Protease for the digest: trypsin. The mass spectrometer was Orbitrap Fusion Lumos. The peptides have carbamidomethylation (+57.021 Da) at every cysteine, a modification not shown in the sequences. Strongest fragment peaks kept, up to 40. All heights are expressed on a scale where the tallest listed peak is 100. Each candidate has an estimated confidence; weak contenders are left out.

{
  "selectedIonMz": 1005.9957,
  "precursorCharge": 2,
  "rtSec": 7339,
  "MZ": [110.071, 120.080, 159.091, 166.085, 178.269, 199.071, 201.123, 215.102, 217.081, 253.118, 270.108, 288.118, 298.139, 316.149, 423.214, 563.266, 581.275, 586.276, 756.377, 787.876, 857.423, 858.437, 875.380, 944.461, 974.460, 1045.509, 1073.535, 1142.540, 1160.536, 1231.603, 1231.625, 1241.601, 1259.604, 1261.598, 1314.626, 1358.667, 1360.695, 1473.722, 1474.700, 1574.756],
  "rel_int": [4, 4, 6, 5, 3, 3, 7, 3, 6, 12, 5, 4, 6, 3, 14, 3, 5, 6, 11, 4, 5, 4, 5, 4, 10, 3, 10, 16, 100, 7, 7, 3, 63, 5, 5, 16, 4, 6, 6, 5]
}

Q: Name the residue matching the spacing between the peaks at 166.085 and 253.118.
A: The residue mass of serine (S) is 87.032, which matches the gap of 87.033.

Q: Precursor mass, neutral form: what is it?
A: Subtract 1.00728 from the m/z and multiply the result by 2: 2009.977 Da.

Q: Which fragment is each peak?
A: 166.09 (y1+); 253.12 (y2+); 423.21 (b3+); 586.28 (b4+); 756.38 (b6+); 857.42 (b7+); 944.46 (b8+); 1045.51 (b9+); 1160.54 (b10+); 1259.60 (b11+); 1358.67 (b12+); 1574.76 (b14+); 787.88 (b14++); 1241.60 (b11-H2O+); 1231.60 (a11+); 199.07 (internal TD-H2O); 201.12 (internal LS); 215.10 (internal DV); 217.08 (internal TD); 270.11 (internal DTA-H2O); 288.12 (internal DTA); 298.14 (internal TDV-H2O); 316.15 (internal TDV); 110.07 (imm. H); 120.08 (imm. F); 159.09 (imm. W)

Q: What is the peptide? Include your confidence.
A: WVHYGLTSTDVVDTALSF (firm, 99%)

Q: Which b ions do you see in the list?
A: b3, b4, b6, b7, b8, b9, b10, b11, b12 and b14.

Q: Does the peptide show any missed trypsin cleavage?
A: Count: 0.